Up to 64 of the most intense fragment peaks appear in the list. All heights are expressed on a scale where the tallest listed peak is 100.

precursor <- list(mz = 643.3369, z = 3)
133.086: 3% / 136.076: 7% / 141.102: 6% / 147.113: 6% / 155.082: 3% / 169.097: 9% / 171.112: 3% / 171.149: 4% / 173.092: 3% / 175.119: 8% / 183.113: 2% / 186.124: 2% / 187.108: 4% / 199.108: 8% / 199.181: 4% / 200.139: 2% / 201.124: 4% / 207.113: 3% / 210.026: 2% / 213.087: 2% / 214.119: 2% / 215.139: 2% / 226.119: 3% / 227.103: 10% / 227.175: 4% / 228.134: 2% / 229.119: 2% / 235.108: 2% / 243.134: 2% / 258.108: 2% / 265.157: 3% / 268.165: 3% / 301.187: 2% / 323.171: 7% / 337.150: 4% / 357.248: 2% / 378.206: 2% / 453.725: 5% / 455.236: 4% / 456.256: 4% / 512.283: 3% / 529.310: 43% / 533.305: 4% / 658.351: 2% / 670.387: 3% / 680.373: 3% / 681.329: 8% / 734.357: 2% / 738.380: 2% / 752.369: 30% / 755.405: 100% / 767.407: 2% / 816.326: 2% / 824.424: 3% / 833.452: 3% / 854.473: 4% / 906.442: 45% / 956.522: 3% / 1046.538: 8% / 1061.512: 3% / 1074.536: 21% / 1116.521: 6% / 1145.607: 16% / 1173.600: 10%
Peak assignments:
175.12	y1 +R
529.31	y5
265.16	y5^2
658.35	y6 +E
755.41	y7 +P
378.21	y7^2
854.47	y8 +V
455.24	b4
681.33	b6 +PE
752.37	b7 +A
906.44	b9 +PG
453.73	b9^2
1074.54	b11 +PA
1173.60	b12 +V
512.28	y5-NH3
738.38	y7-NH3
734.36	b7-H2O
1046.54	a11
1145.61	a12
141.10	int AP-CO
155.08	int PG
169.10	int AP
171.11	int AV
187.11	int SV
199.11	int PE-CO
226.12	int APG
227.10	int PE
268.17	int PAV
323.17	int APGP
Proposed sequence: (+26)-NSARPEAPGPAVPEPASVR, favoured

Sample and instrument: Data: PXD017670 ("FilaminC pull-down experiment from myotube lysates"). Organisms in this study: Homo sapiens and Mus musculus. The peptides result from digestion with trypsin. Instrument: Q Exactive. These are deconvoluted peaks, so an ion of higher charge, the precursor included, can appear at its 1+ m/z.